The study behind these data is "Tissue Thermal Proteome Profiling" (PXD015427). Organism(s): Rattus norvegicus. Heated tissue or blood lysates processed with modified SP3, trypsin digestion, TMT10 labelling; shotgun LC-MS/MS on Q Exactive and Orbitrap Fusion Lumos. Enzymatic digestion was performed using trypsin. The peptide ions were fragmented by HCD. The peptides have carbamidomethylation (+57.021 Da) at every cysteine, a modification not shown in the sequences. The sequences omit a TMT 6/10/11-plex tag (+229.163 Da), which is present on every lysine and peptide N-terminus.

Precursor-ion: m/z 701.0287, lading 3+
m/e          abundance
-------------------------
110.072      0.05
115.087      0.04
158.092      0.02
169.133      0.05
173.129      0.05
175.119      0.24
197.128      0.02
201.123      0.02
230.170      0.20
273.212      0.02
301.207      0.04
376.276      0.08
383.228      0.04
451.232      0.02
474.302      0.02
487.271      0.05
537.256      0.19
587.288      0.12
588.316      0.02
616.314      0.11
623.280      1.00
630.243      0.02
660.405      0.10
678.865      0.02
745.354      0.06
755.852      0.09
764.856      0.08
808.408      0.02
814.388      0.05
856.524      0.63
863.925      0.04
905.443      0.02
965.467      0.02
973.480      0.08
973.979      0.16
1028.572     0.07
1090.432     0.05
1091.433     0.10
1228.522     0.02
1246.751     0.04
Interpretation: AGEEERGDGDPVSVVTVR (very strong, 99%)
Precursor error: -0.4 ppm | Explained intensity: 81% | Cleavages seen: 12 of 17
Interpreted peaks: 158.092 = y1-17; 169.133 = internal-PV-28; 173.129 = internal-VT-28; 175.119 = y1; 197.128 = internal-PV; 201.123 = internal-VT; 230.170 = intact tag; 273.212 = a1; 301.207 = b1; 383.228 = internal-PVSV; 451.232 = b6(2+); 474.302 = y4; 487.271 = b3; 537.256 = b8(2+); 588.316 = a4; 616.314 = b4; 623.280 = b10(2+); 660.405 = y6; 678.865 = y13(2+); 745.354 = b5; 755.852 = b13-18(2+); 764.856 = b13(2+); 814.388 = b14(2+); 856.524 = y8; 863.925 = b15(2+); 905.443 = b16-18(2+); 1028.572 = y10; 1228.522 = b10-17